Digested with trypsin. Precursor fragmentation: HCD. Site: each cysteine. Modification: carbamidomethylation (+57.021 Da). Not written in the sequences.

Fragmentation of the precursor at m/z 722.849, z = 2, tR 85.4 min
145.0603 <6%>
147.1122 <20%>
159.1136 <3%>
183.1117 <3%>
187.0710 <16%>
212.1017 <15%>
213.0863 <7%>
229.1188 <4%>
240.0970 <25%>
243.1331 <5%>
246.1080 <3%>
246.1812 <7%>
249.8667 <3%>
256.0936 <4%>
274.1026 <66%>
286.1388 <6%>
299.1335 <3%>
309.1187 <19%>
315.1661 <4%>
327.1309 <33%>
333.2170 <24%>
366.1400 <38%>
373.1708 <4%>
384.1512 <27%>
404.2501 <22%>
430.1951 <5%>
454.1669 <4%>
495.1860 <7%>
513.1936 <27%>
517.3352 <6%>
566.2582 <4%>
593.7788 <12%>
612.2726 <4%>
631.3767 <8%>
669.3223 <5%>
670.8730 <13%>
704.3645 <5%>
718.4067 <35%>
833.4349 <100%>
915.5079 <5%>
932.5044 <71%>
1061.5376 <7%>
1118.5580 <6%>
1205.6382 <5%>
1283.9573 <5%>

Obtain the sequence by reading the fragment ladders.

In neutral form, the 2+ precursor at m/z 722.849 has a mass of 1443.683 Da.

y ions read from the C-terminal end; the starting point is water plus a proton (19.018):
y1 147.1122: +128.0944 = K
y2 246.1812: +99.0690 = V
y3 333.2170: +87.0358 = S
y4 404.2501: +71.0331 = A
y5 517.3352: +113.0851 = L/I
y6 631.3767: +114.0415 = N
y7 718.4067: +87.0300 = S
y8 833.4349: +115.0282 = D
y9 932.5044: +99.0695 = V
y10 1061.5376: +129.0332 = E
y11 1118.5580: +57.0204 = G
Delta (MH+ - last y): 326.13 = a mass that would fit Y + Y

b series | from N-terminus | start H+ (1.007):
b? 240.0970: +239.0897 = a gap (residues unknown)
b? 327.1309: +87.0339 = S
b? 384.1512: +57.0203 = G
b? 513.1936: +129.0424 = E
b? 612.2726: +99.0790 = V

These steps get as far as [gap 239.0897]SGEVDSNLASVK, leaving the gaps open. L stands for leucine or isoleucine, which have the same mass.

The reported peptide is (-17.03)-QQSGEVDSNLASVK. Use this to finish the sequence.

The gap of 239.0897 is (-17.03)-QQ, calculated 239.091.
Calculated mass 1443.684 Da; observed 1443.683 Da.

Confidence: secure
Ions assigned:
145.0603	internal SG
147.1122	y1
187.0710	internal GE
212.1017	a2
229.1188	internal EV
240.0970	b2
246.1812	y2
256.0936	internal SGE-18
274.1026	internal SGE
286.1388	internal GEV
299.1335	a3
309.1187	b3-18
315.1661	internal SNL
327.1309	b3
333.2170	y3
366.1400	b4-18
373.1708	internal SGEV
384.1512	b4
404.2501	y4
430.1951	internal DSNL
495.1860	b5-18
513.1936	b5
517.3352	y5
612.2726	b6
631.3767	y6
718.4067	y7
833.4349	y8
932.5044	y9
1061.5376	y10
1118.5580	y11